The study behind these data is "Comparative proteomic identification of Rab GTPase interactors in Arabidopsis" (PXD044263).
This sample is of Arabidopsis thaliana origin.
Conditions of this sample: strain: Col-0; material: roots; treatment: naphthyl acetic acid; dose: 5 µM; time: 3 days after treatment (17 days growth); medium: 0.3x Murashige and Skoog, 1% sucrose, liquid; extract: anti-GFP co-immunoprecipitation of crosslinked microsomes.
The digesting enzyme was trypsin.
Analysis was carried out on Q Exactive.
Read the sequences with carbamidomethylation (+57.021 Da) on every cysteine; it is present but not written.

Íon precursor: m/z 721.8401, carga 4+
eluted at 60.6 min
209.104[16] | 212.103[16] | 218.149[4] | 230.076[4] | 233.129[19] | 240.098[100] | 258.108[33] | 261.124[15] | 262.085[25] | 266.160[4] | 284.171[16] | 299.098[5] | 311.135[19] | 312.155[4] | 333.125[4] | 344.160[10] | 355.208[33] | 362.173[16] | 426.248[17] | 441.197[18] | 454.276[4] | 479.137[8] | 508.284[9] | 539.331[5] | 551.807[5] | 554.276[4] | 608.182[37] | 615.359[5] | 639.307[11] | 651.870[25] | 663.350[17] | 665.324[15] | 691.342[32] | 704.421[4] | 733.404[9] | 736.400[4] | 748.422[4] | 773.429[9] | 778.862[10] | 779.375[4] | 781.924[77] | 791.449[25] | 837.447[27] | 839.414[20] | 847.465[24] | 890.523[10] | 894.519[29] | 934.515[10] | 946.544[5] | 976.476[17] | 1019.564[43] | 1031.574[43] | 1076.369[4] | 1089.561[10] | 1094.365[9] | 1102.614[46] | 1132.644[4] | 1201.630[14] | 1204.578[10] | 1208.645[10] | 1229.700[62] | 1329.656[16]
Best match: CTGCELGGDSGVEPYTVAHNQLLAHAK
Assignment confidence: 99%
Chemical formula: C121H190N36O42S2
Monoisotopic mass: 2883.3280 Da
Intensity explained: 38%
Bond coverage: 13 of 26
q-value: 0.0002
Precursor neutral mass: 2883.331 Da
Residues whose order the peaks leave open: C1-T2, G3-C4, L6-E13, T16-V17, N20-L22, A26-K27
Fragment assignments: y2 (218.149); int. GGD (230.076); b2 (262.085); int. PYT-H2O (344.160); y3 (355.208); int. PYT (362.173); y4 (426.248); b4 (479.137); y5 (539.331); y10(2+) (551.807); b5 (608.182); y12(2+) (651.870); y13(2+) (733.404); y14(2+) (781.924); y15-H2O(2+) (837.447); y8 (894.519); y9 (1031.574); b11-H2O (1076.369); y10 (1102.614)
Looks chimeric with: EQAPVDEIHPGELNQPIEVSHLAVHK [z=4] - b2 (258.108); y2 (284.171); y4 (454.276); y6 (704.421); y7 (791.449); y8 (890.523); y9 (1019.564); y10 (1132.644); y11 (1229.700)